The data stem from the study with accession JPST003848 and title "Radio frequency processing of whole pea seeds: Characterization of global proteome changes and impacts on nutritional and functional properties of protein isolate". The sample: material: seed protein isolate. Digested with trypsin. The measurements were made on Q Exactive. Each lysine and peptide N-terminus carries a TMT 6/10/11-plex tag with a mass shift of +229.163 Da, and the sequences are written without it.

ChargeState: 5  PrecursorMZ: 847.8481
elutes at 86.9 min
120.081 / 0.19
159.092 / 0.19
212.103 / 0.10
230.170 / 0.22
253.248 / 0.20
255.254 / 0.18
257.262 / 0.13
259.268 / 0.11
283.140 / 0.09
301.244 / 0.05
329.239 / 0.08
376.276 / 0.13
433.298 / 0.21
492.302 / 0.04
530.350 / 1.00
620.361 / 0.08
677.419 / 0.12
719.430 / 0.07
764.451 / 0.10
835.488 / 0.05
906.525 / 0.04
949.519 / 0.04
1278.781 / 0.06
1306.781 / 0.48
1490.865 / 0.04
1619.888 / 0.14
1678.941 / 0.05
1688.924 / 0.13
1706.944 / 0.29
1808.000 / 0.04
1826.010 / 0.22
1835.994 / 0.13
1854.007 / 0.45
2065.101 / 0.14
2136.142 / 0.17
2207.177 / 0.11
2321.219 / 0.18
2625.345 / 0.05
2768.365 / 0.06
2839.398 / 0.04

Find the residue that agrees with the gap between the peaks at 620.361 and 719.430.
The gap is 99.069, which matches valine (V), residue mass 99.068.

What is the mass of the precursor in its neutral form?
Neutral mass: 4234.204 Da; formula: (m/z − 1.00728) × 5.

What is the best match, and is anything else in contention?
1. VYGAVTEKPSESFPNAANWYDAVSSSLAASFPGK (confidence 0.99)

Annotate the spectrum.
120.081 imm. F
159.092 imm. W
212.103 internal PN
230.170 cleaved tag
283.140 internal PNA
301.244 a(1)
329.239 b(1)
376.276 y(1)
433.298 y(2)
492.302 b(2)
530.350 y(3)
620.361 b(4)
677.419 y(4)
719.430 b(5)
764.451 y(5)
835.488 y(6)
906.525 y(7)
949.519 b(7)
1278.781 a(8)
1306.781 b(8)
1490.865 b(10)
1678.941 a(12)
1688.924 b(12)-H2O
1706.944 b(12)
1826.010 a(13)
1835.994 b(13)-H2O
1854.007 b(13)
2065.101 b(15)
2136.142 b(16)
2207.177 b(17)
2321.219 b(18)
2768.365 b(21)-NH3
2839.398 b(22)-NH3

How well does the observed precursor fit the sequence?
The m/z calculates to 847.8439, so the error is +5.0 ppm.

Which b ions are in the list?
b1, b2, b4, b5, b7, b8, b10, b12, b13, b15, b16, b17 and b18.

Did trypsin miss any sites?
No site was missed.

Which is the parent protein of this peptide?
Translation elongation factor EF1B beta/delta subunit guanine nucleotide exchange domain-containing protein (KIW84_020638, A0A9D4Y628, Pisum sativum), residues 39 to 72.